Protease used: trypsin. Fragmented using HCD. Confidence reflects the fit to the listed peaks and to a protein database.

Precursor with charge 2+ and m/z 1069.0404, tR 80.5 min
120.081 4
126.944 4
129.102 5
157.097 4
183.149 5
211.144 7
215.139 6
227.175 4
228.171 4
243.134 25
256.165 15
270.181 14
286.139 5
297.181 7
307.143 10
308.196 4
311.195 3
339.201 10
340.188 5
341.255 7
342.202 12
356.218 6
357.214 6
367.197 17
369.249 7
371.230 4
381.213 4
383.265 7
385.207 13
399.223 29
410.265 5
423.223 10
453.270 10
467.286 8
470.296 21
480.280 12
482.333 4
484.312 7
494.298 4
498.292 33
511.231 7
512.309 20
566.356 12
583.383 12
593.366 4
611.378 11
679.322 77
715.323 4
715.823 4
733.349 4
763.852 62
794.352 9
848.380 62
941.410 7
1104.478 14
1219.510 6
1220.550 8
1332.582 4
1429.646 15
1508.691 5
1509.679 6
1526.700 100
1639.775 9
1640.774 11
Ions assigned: 120.081 [imm(F)], 129.102 [y1-H2O], 157.097 [internal-VG], 183.149 [internal-LP-CO], 211.144 [internal-LP], 215.139 [a2], 243.134 [b2], 256.165 [internal-VGV], 270.181 [internal-GVL], 286.139 [internal-EVG], 307.143 [y2], 308.196 [internal-LPP], 342.202 [b3], 369.249 [internal-VGVL], 371.230 [a4], 381.213 [b4-H2O], 385.207 [internal-EVGV], 399.223 [b4], 423.223 [internal-PPLD], 470.296 [a5], 480.280 [b5-H2O], 498.292 [b5], 511.231 [y4], 583.383 [a6], 593.366 [b6-H2O], 611.378 [b6], 679.322 [y6], 715.323 [y12 2+], 715.823 [y12 2+ M+1], 763.852 [y13 2+], 794.352 [y7], 941.410 [y8], 1104.478 [y9], 1219.510 [y10], 1332.582 [y11], 1429.646 [y12], 1508.691 [y13-H2O], 1509.679 [y13-NH3], 1526.700 [y13], 1639.775 [y14], 1640.774 [y14 M+1]
Sequence: LEVGVLPPLDYFDPAGFC[+57.0215]K (confident)
Precursor error: +2.8 ppm
Share of listed intensity explained: 73%
Bond coverage: 14 of 18
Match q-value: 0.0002
Neutral mass: 2136.066 Da